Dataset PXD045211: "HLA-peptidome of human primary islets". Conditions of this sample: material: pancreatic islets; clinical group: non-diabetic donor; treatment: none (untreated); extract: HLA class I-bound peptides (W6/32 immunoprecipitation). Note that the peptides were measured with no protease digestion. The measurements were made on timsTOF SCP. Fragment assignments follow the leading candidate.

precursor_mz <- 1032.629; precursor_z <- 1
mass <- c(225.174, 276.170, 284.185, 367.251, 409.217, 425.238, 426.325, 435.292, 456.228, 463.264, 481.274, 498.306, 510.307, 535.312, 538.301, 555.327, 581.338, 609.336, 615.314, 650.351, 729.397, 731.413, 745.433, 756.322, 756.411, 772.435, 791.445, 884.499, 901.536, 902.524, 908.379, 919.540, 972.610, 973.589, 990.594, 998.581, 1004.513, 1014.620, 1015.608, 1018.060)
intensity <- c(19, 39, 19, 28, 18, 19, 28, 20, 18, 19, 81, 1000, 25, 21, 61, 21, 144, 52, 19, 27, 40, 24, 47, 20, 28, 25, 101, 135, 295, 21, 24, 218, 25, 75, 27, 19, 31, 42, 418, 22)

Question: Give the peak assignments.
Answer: y6 650.351, b4 498.306, b5 555.327, b8 901.536, y7-H2O 745.433, b4-NH3 481.274, b5-NH3 538.301, b6-NH3 609.336, b7-NH3 756.411, b8-NH3 884.499, precursor-H2O 1014.620, precursor-NH3 1015.608, internal FK 276.170, b8 iso1 902.524

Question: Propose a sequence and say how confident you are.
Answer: RLLDGAFKL 98%

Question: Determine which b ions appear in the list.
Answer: b4, b5 and b8.